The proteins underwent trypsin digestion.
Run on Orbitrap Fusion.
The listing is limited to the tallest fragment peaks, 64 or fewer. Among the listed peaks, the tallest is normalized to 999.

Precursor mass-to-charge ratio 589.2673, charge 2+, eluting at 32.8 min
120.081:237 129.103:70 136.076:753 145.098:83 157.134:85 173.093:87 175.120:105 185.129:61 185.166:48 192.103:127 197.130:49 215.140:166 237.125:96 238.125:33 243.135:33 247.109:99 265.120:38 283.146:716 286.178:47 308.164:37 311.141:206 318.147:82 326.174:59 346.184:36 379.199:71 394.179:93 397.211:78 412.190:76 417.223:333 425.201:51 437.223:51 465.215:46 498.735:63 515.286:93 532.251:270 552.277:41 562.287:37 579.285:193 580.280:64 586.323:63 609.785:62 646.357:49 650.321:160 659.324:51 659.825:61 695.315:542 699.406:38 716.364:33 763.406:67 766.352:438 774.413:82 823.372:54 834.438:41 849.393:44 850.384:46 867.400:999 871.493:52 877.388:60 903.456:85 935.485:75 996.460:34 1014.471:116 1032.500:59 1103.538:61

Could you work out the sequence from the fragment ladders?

The precursor m/z of 589.2673 at charge 2+ translates to a neutral mass of 1176.520 Da.

y series from the C-terminal end, starting value H2O + H+ (19.018):
y1 175.120: +156.102 = R
y3 346.184: +171.064 = maybe G + N; order not shown
y4 417.223: +71.039 = A
y5 532.251: +115.028 = D
y6 695.315: +163.064 = Y
y7 766.352: +71.037 = A
y8 867.400: +101.048 = T
y9 1014.471: +147.071 = F
Taking the last y ion from MH+ leaves 163.06 = Y

From the N-terminus, the b series, with one proton (1.007) as its origin:
b2 311.141: +310.134 = maybe F + Y; order not shown
b3 412.190: +101.049 = T

Putting the steps together: YFTAYDA(171.064 Da)R. This is not a full sequence.

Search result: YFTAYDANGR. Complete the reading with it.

- NG: calculated 171.064, observed 171.064
The whole peptide comes to 1176.520 Da, against 1176.520 measured.

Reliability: confident
Peak assignments: 867.400 y8 | 136.076 Y immonium | 283.146 a2 | 695.315 y6 | 766.352 y7 | 417.223 y4 | 532.251 y5 | 120.081 F immonium | 311.141 b2 | 1014.471 y9 | 175.120 y1 | 394.179 b3-H2O | 173.093 internal-TA | 145.098 internal-TA-CO | 412.190 b3 | 498.735 y9-H2O²⁺ | 425.201 y8-H2O²⁺ | 465.215 b4-H2O | 849.393 y8-H2O | 346.184 y3 | 996.460 y9-H2O
Probably co-isolated: YTALVDAEEQEDVKR (3+, m/z 589.29): 265.120 b2 | 646.357 y5 | 774.413 y6 | 903.456 y7 | 1032.500 y8 | 1103.538 y9